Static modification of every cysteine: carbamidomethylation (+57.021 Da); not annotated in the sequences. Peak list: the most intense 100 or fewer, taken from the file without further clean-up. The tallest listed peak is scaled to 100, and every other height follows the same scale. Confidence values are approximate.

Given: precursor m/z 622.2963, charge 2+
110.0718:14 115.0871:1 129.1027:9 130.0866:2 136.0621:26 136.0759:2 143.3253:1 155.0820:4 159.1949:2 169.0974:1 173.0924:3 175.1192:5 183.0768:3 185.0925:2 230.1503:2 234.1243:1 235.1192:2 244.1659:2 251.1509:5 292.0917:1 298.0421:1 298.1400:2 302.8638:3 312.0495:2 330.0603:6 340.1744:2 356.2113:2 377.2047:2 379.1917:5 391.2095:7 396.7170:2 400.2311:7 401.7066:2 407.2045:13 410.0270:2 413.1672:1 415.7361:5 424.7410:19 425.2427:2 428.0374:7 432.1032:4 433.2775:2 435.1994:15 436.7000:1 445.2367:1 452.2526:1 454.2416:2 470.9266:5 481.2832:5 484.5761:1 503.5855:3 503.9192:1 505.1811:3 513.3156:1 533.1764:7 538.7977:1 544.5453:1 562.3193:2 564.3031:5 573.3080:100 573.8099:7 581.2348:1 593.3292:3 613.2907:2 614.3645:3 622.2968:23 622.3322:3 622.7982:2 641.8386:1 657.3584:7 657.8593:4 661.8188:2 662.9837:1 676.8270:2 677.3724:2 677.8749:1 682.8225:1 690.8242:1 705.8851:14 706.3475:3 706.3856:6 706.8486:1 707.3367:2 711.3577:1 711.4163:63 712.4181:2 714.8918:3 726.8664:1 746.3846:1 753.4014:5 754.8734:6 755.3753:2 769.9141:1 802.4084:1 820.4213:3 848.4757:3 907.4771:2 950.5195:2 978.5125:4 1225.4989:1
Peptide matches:
* S(+79.97)DLHPTLPAGR | 99%
Mods: phosphorylation on S1 | Calculated mass: 1242.5758 Da | Matched intensity: 56% | From protein: Cell cycle control protein 50A (TMEM30A, Q9NV96) | Location: 280-290 | Measured neutral mass: 1242.578 Da | Order taken from the database: P8-G10
Annotated peaks: 175.1192 y1; 400.2311 y4; 513.3156 y5; 614.3645 y6; 711.4163 y7; 356.2113 y7^2+; 848.4757 y8; 424.7410 y8^2+; 481.2832 y9^2+; 538.7977 y10^2+; 533.1764 b4; 415.7361 y8-18^2+; 298.1400 b3-98; 435.1994 b4-98; 746.3846 b7-98; 505.1811 a4; 573.3080 precursor-98^2+; 613.2907 precursor-18^2+; 622.2968 precursor^2+; 169.0974 int PA; 235.1192 int HP; 251.1509 int LH; 110.0718 imm(H); 425.2427 y8^2+ iso1; 573.8099 precursor-98^2+ iso1; 622.7982 precursor^2+ iso1; 712.4181 y7 iso1

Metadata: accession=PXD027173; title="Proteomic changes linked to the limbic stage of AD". This one is from Homo sapiens. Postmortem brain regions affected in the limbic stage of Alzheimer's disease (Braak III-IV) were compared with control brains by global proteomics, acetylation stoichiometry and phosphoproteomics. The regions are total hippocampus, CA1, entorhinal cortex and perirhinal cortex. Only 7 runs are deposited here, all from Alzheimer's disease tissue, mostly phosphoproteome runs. The sample: material: brain tissue, entorhinal cortex; clinical group: Alzheimer's disease (Braak stage III-IV); extract: Fe(III)-IMAC phosphopeptide enrichment. The peptides result from digestion with trypsin. Instrument used: Q Exactive HF. Fragmentation used: HCD.